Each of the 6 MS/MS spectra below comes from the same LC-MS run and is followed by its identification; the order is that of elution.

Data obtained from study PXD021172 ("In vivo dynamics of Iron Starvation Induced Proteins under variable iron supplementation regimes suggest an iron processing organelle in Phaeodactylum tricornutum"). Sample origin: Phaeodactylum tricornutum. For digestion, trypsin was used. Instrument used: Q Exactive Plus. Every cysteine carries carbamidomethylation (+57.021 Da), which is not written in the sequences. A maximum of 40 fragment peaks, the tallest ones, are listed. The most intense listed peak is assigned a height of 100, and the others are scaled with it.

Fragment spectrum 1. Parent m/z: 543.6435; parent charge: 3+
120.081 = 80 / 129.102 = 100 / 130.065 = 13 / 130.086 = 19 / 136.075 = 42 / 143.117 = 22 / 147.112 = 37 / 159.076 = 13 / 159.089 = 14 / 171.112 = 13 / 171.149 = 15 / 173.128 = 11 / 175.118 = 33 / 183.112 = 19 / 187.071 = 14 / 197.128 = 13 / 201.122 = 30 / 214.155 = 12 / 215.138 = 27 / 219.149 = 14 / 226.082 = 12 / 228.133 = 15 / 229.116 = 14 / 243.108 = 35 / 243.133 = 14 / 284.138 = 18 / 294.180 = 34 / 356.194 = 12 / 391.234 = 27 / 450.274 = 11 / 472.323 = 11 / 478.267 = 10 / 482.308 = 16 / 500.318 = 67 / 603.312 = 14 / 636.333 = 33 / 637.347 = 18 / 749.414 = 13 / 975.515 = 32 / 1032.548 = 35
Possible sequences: {"INQLKPWLGEGVFK": "high, 99%"}
PTMs: none
Precursor error: +0.0 ppm
Explained intensity: 42%
Protein's organism: Phaeodactylum tricornutum
Annotation: 147.11 [y1] | 294.18 [y2] | 197.13 [y3²⁺] | 450.27 [y4] | 636.33 [y6] | 749.41 [y7] | 1032.55 [y9] | 228.13 [b2] | 356.19 [b3] | 129.10 [y1-H2O] | 130.09 [y1-NH3] | 120.08 [immonium F] | 159.09 [immonium W]

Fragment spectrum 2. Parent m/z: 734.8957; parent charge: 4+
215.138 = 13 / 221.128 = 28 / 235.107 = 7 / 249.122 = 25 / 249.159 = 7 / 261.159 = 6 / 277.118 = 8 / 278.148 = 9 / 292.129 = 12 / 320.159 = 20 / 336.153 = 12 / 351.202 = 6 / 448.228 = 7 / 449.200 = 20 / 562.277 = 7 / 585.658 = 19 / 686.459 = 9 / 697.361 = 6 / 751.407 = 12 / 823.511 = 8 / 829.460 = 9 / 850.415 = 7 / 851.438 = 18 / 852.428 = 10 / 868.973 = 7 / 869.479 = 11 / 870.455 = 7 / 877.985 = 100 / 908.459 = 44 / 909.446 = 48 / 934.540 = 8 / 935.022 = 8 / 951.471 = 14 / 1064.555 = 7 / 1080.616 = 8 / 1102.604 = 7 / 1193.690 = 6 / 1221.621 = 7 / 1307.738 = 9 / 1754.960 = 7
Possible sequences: {"LTSGFEVTAYIPGVGHNLQEHSVVLIR": "fairly high, 90%"}
PTMs: none
Precursor error: -0.6 ppm
Explained intensity: 43%
Protein's organism: Phaeodactylum tricornutum
Annotation: 686.46 [y6] | 823.51 [y7] | 1080.62 [y9] | 1193.69 [y10] | 1307.74 [y11] | 751.41 [y13²⁺] | 829.46 [y15²⁺] | 1754.96 [y16] | 877.99 [y16²⁺] | 585.66 [y16³⁺] | 215.14 [b2] | 868.97 [y16-H2O²⁺] | 869.48 [y16-NH3²⁺] | 292.13 [int SGF] | 336.15 [int TAY] | 448.23 [int PGVGH]

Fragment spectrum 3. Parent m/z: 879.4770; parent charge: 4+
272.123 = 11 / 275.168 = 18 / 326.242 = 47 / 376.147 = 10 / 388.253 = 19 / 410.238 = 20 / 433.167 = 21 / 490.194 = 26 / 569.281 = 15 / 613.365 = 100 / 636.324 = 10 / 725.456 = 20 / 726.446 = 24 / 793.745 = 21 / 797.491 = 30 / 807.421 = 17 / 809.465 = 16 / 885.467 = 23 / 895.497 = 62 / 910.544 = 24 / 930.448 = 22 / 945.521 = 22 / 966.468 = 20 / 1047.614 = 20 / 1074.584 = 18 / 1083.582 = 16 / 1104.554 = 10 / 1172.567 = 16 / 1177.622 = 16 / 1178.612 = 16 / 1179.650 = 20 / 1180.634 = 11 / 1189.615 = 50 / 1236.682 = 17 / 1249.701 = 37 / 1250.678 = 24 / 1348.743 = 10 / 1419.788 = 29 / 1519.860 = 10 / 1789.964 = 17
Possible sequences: {"IVIITNAAGGLNPDYNVGDVVAVSDHLALPQLAGK": "fairly high, 90%"}
PTMs: none
Precursor error: -1.2 ppm
Explained intensity: 68%
Protein's organism: Phaeodactylum tricornutum
Annotation: 275.17 [y3] | 388.25 [y4] | 613.37 [y6] | 726.45 [y7] | 797.49 [y8] | 1047.61 [y10] | 1249.70 [y12] | 1348.74 [y13] | 1419.79 [y14] | 809.47 [y16²⁺] | 1789.96 [y18] | 895.50 [y18²⁺] | 1083.58 [y21²⁺] | 1189.62 [y23²⁺] | 326.24 [b3] | 725.46 [b7] | 910.54 [b10] | 1074.58 [y21-H2O²⁺] | 1180.63 [y23-H2O²⁺] | 272.12 [int VGD] | 376.15 [int PDY] | 410.24 [int ALPQ] | 490.19 [int NPDY]

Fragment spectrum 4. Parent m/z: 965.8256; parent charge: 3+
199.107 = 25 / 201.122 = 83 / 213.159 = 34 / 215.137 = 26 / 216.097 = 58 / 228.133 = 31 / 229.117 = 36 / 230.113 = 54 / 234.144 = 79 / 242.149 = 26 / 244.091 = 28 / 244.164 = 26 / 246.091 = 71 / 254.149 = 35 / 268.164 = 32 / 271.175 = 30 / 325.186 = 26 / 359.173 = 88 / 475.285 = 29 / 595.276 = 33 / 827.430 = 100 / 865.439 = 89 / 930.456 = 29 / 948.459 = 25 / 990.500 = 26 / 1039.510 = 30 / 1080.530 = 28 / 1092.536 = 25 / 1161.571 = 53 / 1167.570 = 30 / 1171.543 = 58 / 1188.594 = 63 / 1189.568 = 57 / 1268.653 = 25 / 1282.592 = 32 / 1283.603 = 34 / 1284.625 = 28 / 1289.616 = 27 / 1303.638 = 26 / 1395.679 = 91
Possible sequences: {"NMITGTSQADVAVLVIDSSQGGFEAGISK": "fairly high, 90%"}
PTMs: none
Precursor error: +7.5 ppm
Explained intensity: 41%
Protein's organism: Phaeodactylum tricornutum
Annotation: 234.14 [y2] | 475.29 [y5] | 865.44 [y9] | 1080.53 [y11] | 1167.57 [y12] | 1282.59 [y13] | 1395.68 [y14] | 246.09 [b2] | 359.17 [b3] | 1189.57 [b12] | 1171.54 [b12-H2O] | 242.15 [int AGI] | 1283.60 [y13+i]

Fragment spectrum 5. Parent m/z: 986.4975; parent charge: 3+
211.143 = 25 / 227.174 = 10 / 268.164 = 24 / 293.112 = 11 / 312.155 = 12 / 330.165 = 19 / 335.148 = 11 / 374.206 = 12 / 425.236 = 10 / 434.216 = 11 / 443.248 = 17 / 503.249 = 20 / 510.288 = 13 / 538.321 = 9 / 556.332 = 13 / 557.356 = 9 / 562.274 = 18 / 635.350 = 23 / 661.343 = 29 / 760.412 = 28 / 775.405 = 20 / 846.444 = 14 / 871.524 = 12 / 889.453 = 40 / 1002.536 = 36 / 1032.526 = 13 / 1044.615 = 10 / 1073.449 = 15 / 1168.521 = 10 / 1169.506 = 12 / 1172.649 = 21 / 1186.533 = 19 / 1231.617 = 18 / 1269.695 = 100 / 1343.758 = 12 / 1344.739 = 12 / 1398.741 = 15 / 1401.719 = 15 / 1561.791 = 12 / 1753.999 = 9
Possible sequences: {"QIDAWNTDELPIYEPGLLEVVQVCR": "high, 99%"}
PTMs: only the fixed ones
Precursor error: +2.2 ppm
Explained intensity: 70%
Protein's organism: Phaeodactylum tricornutum
Annotation: 335.15 [y2] | 434.22 [y3] | 562.27 [y4] | 661.34 [y5] | 760.41 [y6] | 889.45 [y7] | 1002.54 [y8] | 1172.65 [y10] | 1269.70 [y11] | 635.35 [y11²⁺] | 1398.74 [y12] | 1561.79 [y13] | 1073.45 [b9] | 1186.53 [b10] | 1168.52 [b10-H2O] | 1169.51 [b10-NH3] | 211.14 [int LP] | 227.17 [int LL] | 268.16 [int PGL] | 293.11 [int YE] | 374.21 [int PIY] | 503.25 [int PIYE] | 510.29 [int PGLLE]

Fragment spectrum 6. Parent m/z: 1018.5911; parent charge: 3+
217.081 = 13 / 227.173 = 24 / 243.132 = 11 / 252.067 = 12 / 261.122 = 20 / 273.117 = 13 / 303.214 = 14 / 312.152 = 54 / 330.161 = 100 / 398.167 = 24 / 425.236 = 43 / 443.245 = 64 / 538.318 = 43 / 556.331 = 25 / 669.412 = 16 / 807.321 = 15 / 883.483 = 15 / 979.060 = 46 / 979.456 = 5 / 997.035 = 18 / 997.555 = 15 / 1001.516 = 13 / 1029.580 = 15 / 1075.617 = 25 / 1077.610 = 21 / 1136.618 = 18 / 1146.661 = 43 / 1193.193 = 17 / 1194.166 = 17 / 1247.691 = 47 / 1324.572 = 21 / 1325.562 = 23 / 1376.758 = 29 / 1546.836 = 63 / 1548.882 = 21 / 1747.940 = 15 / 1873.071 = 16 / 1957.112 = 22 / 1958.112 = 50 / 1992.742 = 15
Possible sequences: {"LSELLLLDVTPLSLGLETAGGVMTTLIKR": "fairly high, 90%"}
PTMs: none
Precursor error: +1.9 ppm
Explained intensity: 72%
Protein's organism: Phaeodactylum tricornutum
Annotation: 303.21 [y2] | 1075.62 [y10] | 538.32 [y10²⁺] | 1146.66 [y11] | 1247.69 [y12] | 1376.76 [y13] | 1546.84 [y15] | 1957.11 [y19] | 979.06 [y19²⁺] | 1029.58 [y20²⁺] | 1136.62 [y22²⁺] | 1193.19 [y23²⁺] | 330.16 [b3] | 443.25 [b4] | 556.33 [b5] | 669.41 [b6] | 312.15 [b3-H2O] | 425.24 [b4-H2O] | 217.08 [int SE] | 227.17 [int LL] | 243.13 [int EL] | 1958.11 [y19+i]